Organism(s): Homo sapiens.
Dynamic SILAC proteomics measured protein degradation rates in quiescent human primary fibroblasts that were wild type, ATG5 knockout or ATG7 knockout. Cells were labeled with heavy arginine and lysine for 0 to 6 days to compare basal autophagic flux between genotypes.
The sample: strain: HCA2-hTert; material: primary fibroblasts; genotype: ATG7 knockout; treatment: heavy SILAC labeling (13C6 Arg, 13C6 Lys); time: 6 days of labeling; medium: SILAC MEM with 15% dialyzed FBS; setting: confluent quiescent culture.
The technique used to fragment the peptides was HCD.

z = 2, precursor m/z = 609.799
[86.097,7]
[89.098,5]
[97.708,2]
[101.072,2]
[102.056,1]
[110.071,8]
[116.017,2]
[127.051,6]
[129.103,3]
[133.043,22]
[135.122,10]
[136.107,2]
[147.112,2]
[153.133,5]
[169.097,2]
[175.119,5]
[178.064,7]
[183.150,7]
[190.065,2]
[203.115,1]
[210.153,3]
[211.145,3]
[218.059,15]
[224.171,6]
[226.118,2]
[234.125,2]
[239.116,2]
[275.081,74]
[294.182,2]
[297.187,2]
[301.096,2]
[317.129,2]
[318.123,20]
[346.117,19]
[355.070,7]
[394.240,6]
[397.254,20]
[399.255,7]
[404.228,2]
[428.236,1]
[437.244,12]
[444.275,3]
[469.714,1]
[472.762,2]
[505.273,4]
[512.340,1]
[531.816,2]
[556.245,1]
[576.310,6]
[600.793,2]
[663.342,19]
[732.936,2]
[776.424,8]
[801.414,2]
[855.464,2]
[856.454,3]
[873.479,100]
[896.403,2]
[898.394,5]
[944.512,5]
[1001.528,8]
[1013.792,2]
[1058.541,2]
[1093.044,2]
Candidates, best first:
#1 C[+57.0215]GGAPLSATTQR: 99%
Modifications: carbamidomethylation on C1
Formula: C48H83N17O18S
Explained intensity: 72%
Bond coverage: 9 of 11
Source protein: Fatty acid CoA ligase Acsl3 (ACSL3, O95573)
Location: 450-461
Precursor neutral mass: 1217.583 Da
Residues the ladder does not order: C1-G2, T10-Q11
What each peak is: 873.479: y8, 275.081: b3, 133.043: a1, 318.123: a4, 346.117: b4, 663.342: y6, 218.059: b2, 437.244: y8^2+, 776.424: y7, 1001.528: y10, 86.097: immonium L/I, 183.150: internal-PL-CO, 576.310: y5, 175.119: y1, 944.512: y9, 505.273: y4, 856.454: y8-NH3, 211.145: internal-PL, 600.793: prec-H2O^2+, 855.464: y8-H2O, 190.065: a2, 101.072: immonium Q, 169.097: internal-AP, 472.762: y9^2+, 226.118: internal-GAP, 404.228: y3, 428.236: y8-H2O^2+